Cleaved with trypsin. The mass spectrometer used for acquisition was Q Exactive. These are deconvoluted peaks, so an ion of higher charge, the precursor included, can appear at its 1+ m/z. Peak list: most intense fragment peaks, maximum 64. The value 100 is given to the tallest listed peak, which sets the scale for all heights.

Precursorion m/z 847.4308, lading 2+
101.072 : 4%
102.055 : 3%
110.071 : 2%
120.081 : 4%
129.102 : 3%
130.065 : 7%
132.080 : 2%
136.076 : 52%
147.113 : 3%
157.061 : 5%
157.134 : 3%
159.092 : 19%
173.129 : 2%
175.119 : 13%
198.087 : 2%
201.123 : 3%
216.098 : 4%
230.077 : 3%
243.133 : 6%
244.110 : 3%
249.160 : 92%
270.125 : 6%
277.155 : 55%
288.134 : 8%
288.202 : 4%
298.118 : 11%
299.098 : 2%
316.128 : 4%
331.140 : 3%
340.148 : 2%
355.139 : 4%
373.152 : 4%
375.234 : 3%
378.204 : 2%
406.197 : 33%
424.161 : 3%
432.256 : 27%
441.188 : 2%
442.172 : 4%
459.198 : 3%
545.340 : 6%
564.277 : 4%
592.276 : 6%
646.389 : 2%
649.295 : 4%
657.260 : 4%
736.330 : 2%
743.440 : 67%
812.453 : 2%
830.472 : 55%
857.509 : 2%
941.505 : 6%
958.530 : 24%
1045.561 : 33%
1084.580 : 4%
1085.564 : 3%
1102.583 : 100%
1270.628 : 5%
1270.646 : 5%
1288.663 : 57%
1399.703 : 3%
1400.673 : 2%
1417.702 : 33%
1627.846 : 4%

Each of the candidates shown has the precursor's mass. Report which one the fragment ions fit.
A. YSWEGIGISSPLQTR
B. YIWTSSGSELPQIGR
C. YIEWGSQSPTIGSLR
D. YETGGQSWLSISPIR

Answer: C
The number of matched b and y ions is 3 for A, 5 for B, 18 for C and 2 for D.

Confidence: secure, 99%
Annotation: y1 at 175.119, y2 at 288.202, y3 at 375.234, y4 at 432.256, y5 at 545.340, y6 at 646.389, y7 at 743.440, y8 at 830.472, y9 at 958.530, y10 at 1045.561, y11 at 1102.583, y12 at 1288.663, y13 at 1417.702, b2 at 277.155, b3 at 406.197, b4 at 592.276, b5 at 649.295, b6 at 736.330, y9-NH3 at 941.505, y11-H2O at 1084.580, y11-NH3 at 1085.564, y12-H2O at 1270.646, y13-H2O at 1399.703, y13-NH3 at 1400.673, a2 at 249.160, a3 at 378.204, a4 at 564.277, SL-CO internal at 173.129, SQ-H2O internal at 198.087, SL internal at 201.123, SQ internal at 216.098, IE internal at 243.133, WG internal at 244.110, EW-CO internal at 288.134, EW-H2O internal at 298.118, EW internal at 316.128, WGS internal at 331.140, EWG-H2O internal at 355.139, EWG internal at 373.152, WGSQ internal at 459.198, Imm-Q at 101.072, Imm-E at 102.055, Imm-Y at 136.076, Imm-W at 159.092